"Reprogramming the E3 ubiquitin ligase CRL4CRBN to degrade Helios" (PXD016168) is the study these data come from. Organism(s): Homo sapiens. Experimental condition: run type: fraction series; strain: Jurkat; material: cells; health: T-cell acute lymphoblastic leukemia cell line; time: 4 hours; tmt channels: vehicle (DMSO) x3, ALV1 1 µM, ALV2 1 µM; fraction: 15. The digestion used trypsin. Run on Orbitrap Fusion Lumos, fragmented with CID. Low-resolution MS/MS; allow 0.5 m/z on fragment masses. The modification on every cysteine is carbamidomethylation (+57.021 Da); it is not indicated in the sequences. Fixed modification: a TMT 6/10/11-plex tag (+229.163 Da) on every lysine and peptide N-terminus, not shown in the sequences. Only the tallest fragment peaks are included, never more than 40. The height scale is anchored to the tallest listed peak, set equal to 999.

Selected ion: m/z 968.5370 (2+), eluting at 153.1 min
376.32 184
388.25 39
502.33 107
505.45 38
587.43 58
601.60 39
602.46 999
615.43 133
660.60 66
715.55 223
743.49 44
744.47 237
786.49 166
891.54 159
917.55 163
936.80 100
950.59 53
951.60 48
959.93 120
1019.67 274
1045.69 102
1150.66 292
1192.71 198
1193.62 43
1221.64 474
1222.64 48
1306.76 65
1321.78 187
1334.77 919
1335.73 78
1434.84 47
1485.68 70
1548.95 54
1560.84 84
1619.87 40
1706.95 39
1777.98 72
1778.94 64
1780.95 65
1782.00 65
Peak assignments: y1 = 376.32, b2 = 388.25, b3 = 502.33, y2 = 505.45, a4 = 587.43, y3 = 602.46, b4 = 615.43, y4 = 715.55, b5 = 744.47, y5 = 786.49, b6 = 891.54, y6 = 917.55, parent-18^2 = 959.93, b7 = 1019.67, y7 = 1045.69, b8 = 1150.66, y8 = 1192.71, y8 13C = 1193.62, b9 = 1221.64, b9 13C = 1222.64, a10 = 1306.76, y9 = 1321.78, b10 = 1334.77, b10 13C = 1335.73, y10 = 1434.84, y11 = 1548.95, b12 = 1560.84, y12 = 1619.87
Top hit: SANIEFQMALPEK
Probability: 99%
Modified residues: only the fixed ones
Calculated monoisotopic mass: 1935.0541 Da
Share of listed intensity explained: 88%
Bonds covered: 12 of 12
Protein match: AT-rich interactive domain-containing protein 4B (ARID4B, Q4LE39)
Taxon: Homo sapiens
Order not fixed by the main ion series: none